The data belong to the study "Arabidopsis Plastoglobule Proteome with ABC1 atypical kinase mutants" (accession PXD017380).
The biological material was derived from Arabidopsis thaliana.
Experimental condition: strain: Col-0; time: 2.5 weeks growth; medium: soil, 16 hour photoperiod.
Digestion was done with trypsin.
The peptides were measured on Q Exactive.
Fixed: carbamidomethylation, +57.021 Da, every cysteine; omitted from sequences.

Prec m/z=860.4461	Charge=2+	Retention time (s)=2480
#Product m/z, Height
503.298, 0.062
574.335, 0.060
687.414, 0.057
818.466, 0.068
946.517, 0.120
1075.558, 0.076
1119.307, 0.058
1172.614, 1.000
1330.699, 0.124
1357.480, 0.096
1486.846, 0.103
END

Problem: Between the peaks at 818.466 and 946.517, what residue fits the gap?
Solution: A residue mass of 128.059, that of glutamine (Q), matches the observed gap of 128.051.

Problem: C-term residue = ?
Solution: Residue: arginine (R).

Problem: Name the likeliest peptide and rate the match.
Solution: LFEGTPEQMLASLQR
Match probability: 0.99
Other contenders: none in contention

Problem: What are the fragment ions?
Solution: 503.298 [y4], 574.335 [y5], 687.414 [y6], 818.466 [y7], 946.517 [y8], 1075.558 [y9], 1172.614 [y10], 1330.699 [y12]

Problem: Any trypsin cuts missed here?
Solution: Count: 0.